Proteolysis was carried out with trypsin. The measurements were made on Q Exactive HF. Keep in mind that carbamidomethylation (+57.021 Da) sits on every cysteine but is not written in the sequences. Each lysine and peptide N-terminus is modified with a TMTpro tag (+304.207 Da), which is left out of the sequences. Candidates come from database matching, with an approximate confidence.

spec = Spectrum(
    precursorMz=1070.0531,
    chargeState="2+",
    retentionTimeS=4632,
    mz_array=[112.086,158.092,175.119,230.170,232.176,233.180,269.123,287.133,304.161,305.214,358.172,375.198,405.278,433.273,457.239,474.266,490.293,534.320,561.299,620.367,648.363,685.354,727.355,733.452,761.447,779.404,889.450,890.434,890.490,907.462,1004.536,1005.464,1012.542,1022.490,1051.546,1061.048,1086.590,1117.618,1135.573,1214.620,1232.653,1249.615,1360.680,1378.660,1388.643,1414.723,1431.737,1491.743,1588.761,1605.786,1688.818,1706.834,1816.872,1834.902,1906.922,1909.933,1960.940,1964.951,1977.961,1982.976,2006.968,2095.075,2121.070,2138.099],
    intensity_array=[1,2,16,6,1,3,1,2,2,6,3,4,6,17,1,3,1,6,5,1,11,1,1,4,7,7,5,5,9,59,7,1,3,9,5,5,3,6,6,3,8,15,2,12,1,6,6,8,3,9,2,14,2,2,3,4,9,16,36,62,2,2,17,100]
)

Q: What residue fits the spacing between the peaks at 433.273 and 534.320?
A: A gap of 101.047 fits threonine (T), residue mass 101.048.

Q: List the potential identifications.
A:
  QTNLENLDQAFSVAER (0.99)

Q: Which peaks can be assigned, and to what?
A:
112.086 → imm. R-NH3
158.092 → y1-NH3
175.119 → y1
287.133 → y2-NH3
304.161 → y2
305.214 → tag ion
358.172 → y3-NH3
375.198 → y3
405.278 → a1
433.273 → b1
457.239 → y4-NH3
474.266 → y4
534.320 → b2
561.299 → y5
620.367 → a3
648.363 → b3
733.452 → a4
761.447 → b4
779.404 → y7
889.450 → y8-H2O
890.434 → y8-NH3
890.490 → b5
907.462 → y8
1004.536 → b6
1005.464 → y9-NH3
1022.490 → y9
1061.048 → precursor-H2O²⁺
1117.618 → b7
1135.573 → y10
1232.653 → b8
1249.615 → y11
1378.660 → y12
1414.723 → b10-NH3
1431.737 → b10
1491.743 → y13
1588.761 → y14-NH3
1605.786 → y14
1688.818 → y15-H2O
1706.834 → y15